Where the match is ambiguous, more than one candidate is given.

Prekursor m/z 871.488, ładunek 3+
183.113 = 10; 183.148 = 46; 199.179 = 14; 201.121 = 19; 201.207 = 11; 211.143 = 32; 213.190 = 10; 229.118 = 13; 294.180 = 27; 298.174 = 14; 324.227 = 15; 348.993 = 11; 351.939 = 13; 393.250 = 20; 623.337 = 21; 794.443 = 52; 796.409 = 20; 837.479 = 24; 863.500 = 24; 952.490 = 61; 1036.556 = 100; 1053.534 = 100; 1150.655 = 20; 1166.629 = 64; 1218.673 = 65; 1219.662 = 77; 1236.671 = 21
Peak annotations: y_2 (294.180), y_3 (393.250), y_5 (623.337), y_7 (837.479), y_8 (952.490), y_9 (1053.534), y_10 (1166.629), b_2 (229.118), b_7 (794.443), b_9 (1036.556), b_11 (1236.671), b_11-H2O (1218.673), a_2 (201.121), internal PL-CO (183.148), internal PL (211.143), internal LSP (298.174), internal PLI (324.227)
Best candidate: DLLTLHTLELSPLITDTITEVFK (prob. 99%)
Chemical formula: C120H198N26O38
Theoretical neutral mass: 2611.4360 Da
Matched intensity: 77%
Backbone bonds with an ion: 11 of 22
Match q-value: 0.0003
Protein match: Exocyst complex component 8 (MEDL_68704, A0A8S3VSA2)
Protein positions: 668-690
Taxon: Mytilus edulis
Observed mass: 2611.442 Da
Residues whose order the peaks leave open: D1-L2, L3-T7, L8-E9, L10-S11, P12-L13, T17-I18, T19-E20, F22-K23

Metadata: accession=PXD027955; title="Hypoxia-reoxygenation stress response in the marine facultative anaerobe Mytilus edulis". The origin of the sample is Mytilus edulis. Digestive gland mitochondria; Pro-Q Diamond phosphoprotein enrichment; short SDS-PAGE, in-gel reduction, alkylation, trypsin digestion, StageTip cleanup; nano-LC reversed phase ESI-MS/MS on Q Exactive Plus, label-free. Recorded for this sample: material: digestive gland mitochondria; extract: phosphoprotein enrichment; treatment: hypoxia-reoxygenation (10 min anoxia, 15 min reoxygenation). The proteins were cleaved with trypsin.